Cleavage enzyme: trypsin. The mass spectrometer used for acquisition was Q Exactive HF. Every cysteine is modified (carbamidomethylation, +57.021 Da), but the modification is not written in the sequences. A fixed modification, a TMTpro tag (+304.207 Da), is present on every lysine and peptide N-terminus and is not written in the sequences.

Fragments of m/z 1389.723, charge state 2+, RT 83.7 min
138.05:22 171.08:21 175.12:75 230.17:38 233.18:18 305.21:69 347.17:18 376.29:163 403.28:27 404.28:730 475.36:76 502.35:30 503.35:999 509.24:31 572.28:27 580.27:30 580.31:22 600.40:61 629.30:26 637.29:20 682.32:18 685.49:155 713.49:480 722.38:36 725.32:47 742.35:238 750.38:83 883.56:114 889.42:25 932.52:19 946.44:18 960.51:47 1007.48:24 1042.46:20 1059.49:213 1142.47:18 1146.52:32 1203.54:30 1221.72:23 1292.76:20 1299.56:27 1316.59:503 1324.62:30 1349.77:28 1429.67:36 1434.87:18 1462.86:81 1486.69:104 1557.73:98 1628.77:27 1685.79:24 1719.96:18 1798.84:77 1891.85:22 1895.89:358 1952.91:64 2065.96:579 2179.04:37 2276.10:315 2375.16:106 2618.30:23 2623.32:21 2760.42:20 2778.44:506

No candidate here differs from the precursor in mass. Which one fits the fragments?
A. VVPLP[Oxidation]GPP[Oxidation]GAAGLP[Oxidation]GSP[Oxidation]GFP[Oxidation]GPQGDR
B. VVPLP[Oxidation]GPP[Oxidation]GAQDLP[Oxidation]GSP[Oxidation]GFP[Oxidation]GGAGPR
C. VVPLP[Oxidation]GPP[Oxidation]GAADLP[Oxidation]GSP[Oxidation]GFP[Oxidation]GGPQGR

A fits best. Matched b and y ions stand at 33 for A, 19 for B and 19 for C.

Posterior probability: 90%
Explained peaks:
mz,ion
175.12,y1
347.17,y3
572.28,y5
629.30,y6
742.35,y7
889.42,y8
946.44,y9
1059.49,y10
1146.52,y11
1203.54,y12
1316.59,y13
1429.67,y14
1486.69,y15
1557.73,y16
1628.77,y17
1685.79,y18
1798.84,y19
1895.89,y20
1952.91,y21
2065.96,y22
2179.04,y23
2276.10,y24
2375.16,y25
404.28,b1
503.35,b2
600.40,b3
713.49,b4
883.56,b6
1221.72,b10
1292.76,b11
1349.77,b12
1462.86,b13
1719.96,b16
725.32,y7-NH3
1042.46,y10-NH3
1299.56,y13-NH3
376.29,a1
475.36,a2
685.49,a4
1434.87,a13
2778.44,parent
171.08,P[Oxidation]G internal
509.24,P[Oxidation]GPP[Oxidation]GA internal
305.21,whole tag